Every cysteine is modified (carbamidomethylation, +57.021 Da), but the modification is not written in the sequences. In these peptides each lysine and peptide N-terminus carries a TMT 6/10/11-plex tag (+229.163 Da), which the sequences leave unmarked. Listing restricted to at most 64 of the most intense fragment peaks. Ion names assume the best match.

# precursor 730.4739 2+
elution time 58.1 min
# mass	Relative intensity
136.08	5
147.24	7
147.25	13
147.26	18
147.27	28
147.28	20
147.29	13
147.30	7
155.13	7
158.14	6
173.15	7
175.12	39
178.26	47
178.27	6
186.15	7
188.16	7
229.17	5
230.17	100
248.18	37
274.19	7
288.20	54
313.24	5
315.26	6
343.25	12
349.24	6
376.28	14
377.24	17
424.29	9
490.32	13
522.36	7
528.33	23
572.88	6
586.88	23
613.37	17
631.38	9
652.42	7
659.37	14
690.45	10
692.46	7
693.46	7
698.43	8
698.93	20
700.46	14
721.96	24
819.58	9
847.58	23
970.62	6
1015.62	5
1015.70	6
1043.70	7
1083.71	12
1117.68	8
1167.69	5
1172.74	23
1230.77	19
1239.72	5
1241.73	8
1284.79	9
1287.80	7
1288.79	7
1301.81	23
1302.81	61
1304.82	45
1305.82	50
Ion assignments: 175.12 = y1 | 230.17 = whole tag | 288.20 = y2 | 349.24 = a1 | 377.24 = b1 | 490.32 = b2 | 522.36 = b5²⁺ | 586.88 = b6²⁺ | 613.37 = y5 | 721.96 = prec-NH3²⁺ | 819.58 = a3 | 847.58 = b3 | 970.62 = y6 | 1015.70 = a5 | 1043.70 = b5 | 1083.71 = y7 | 1172.74 = b6
Candidate: FLKPVELR
Confidence: secure, 99%
Mods: only the fixed ones
Formula: C64[13C]8H120N14[15N]2O15
Error: +0.3 ppm
Share of listed intensity explained: 37%
Measured neutral mass: 1458.933 Da
Residues whose order the peaks leave open: P4-V5

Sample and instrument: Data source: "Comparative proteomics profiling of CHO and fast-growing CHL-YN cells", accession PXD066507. Sample source (organism): Cricetulus griseus. Sample conditions: tmt channels: CHO-K1-IgG cells, CHL-YN-IgG cells, lung tissue (triplicates); fraction: 23. For digestion, trypsin was used. Fragment spectra were generated by HCD and measured on Orbitrap Fusion Lumos.